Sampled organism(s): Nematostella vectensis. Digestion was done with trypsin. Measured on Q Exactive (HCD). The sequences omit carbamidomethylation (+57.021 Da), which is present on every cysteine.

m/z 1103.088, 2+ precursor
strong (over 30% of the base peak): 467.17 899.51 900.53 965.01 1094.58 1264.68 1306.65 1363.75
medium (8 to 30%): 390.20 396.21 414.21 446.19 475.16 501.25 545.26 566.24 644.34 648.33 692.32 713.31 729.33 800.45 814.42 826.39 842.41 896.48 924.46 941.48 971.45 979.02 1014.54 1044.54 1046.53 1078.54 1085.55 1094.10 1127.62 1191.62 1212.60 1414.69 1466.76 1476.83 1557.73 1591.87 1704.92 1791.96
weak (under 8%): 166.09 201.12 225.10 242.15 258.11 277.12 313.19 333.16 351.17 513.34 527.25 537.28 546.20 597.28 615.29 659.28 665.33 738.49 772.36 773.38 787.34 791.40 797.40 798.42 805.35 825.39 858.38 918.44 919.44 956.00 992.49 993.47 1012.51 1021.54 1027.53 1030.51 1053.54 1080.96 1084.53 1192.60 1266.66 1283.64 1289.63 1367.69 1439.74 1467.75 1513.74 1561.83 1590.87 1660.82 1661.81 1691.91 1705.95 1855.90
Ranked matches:
1. YLHSNNIVHLDVRPANLMV (confidence 0.99)
Mods: none
Elemental formula: C98H157N29O27S
Calculated monoisotopic mass: 2204.1524 Da
Intensity explained: 55%
Bond coverage: 15 of 18
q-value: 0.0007
Protein's organism: Nematostella vectensis
Annotation: int(HS) (225.10); b3-H2O+ (396.21); b3+ (414.21); b4+ (501.25); b5-H2O+ (597.28); b5+ (615.29); y6+ (644.34); b6+ (729.33); y7+ (800.45); a7+ (814.42); b7-NH3+ (825.39); b7+ (842.41); y16++ (896.48); y8+ (899.51); b8-NH3+ (924.46); b8+ (941.48); y17-H2O++ (956.00); y17++ (965.01); b17++ (979.02); y9+ (1014.54); y18++ (1021.54); b18++ (1044.54); b9+ (1078.54); precursor-NH3++ (1094.58); y10+ (1127.62); b10+ (1191.62); y11+ (1264.68); b11-NH3+ (1289.63); b11+ (1306.65); y12+ (1363.75); y13+ (1476.83); b13+ (1561.83); y14+ (1590.87); y14+ iso1 (1591.87); y15+ (1704.92); y16+ (1791.96)